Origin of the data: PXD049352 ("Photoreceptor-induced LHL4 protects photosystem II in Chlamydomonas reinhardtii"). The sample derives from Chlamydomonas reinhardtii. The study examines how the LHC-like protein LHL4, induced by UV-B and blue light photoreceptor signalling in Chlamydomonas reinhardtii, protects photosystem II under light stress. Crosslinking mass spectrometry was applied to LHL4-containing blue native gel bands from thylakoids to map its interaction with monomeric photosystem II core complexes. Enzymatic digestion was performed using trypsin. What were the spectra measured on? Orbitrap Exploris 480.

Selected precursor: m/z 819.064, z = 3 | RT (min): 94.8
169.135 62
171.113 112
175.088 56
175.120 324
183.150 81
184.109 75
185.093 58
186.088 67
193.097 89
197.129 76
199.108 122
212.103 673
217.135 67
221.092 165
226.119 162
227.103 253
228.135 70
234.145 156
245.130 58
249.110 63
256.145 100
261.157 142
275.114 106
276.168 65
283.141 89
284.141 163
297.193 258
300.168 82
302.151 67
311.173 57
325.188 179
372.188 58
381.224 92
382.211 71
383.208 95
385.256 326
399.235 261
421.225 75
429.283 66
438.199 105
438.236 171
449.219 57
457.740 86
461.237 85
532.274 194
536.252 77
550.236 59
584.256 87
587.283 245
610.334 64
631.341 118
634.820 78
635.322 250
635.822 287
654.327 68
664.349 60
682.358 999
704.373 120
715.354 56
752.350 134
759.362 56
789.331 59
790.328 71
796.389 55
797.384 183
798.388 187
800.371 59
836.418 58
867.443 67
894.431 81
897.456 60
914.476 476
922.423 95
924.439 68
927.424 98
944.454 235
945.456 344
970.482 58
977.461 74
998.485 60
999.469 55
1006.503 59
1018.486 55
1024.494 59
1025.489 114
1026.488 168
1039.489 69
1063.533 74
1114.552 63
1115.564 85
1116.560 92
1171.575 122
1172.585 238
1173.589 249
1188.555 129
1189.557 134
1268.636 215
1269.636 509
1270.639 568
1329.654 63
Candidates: {"GNKVPNPEMGYPGGIFDPFGFSK": "99%"}
Source protein: Chlorophyll a-b binding protein, chloroplastic (LhcI-3, Q75VY8)
Species: Chlamydomonas reinhardtii
Neutral mass: 2454.170 Da
Residues the ladder does not order: G1-K3, P5-N6, P7-G10, G14-I15, P18-F19, G20-F21, S22-K23
Labelled peaks:
234.145	y(2)
438.236	y(4)
682.358	y(6)
797.384	y(7)
944.454	y(8)
1114.552	y(10)
1171.575	y(11)
1268.636	y(12)
634.820	y(12)²⁺
300.168	b(3)
399.235	b(4)
610.334	b(6)
1024.494	b(10)
664.349	y(6)-H2O
927.424	y(8)-NH3
283.141	b(3)-NH3
381.224	b(4)-H2O
382.211	b(4)-NH3
212.103	internal-PGG
228.135	internal-GGI
302.151	internal-PFG
311.173	internal-VPN
325.188	internal-PGGI
438.199	internal-PNPE
449.219	internal-PFGF
536.252	internal-PFGFS
587.283	internal-PGGIFD
798.388	y(7) 13C
1115.564	y(10) 13C
1116.560	y(10) 13C2